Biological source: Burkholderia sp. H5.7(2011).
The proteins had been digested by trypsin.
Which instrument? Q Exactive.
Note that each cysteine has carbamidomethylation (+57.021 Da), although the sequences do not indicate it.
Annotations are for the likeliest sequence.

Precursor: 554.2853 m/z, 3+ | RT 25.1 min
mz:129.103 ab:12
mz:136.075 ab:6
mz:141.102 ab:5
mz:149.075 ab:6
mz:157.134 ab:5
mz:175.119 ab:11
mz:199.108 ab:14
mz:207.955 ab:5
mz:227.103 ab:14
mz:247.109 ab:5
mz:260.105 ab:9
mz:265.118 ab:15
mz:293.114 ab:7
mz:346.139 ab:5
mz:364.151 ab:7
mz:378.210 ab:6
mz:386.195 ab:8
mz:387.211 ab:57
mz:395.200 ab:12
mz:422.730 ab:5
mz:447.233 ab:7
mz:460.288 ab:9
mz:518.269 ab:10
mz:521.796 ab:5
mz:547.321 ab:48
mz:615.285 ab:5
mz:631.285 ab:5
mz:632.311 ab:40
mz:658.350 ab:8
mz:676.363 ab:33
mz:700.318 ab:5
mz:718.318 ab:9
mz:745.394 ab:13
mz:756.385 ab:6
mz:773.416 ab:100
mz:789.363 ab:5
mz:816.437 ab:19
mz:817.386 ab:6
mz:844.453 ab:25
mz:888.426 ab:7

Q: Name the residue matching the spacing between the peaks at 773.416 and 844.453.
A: A residue mass of 71.037, that of alanine (A), matches the observed gap of 71.037.

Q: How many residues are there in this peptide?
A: 15 residues long.

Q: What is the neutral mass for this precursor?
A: 1659.834 Da = 3 × (m/z − 1.00728).

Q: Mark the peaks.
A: 773.416 [y7]; 387.211 [y7²⁺]; 547.321 [y5]; 676.363 [y6]; 844.453 [y8]; 227.103 [internal PE]; 199.108 [internal PE-CO]; 175.119 [y1]; 718.318 [b6]; 260.105 [b2]; 460.288 [y4]; 658.350 [y6-H2O]; 888.426 [b8]; 378.210 [y7-H2O²⁺]; 817.386 [b7]; 756.385 [y7-NH3]; 422.730 [y8²⁺]; 631.285 [b5]

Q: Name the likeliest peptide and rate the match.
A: MQDKQSVAPESTALR, near certain, 99%
Likely co-fragmented peptide: EYAINASNAR (2+), giving 293.114 [b2]; 364.151 [b3]; 447.233 [y4]; 518.269 [y5]; 632.311 [y6]; 745.394 [y7]; 816.437 [y8]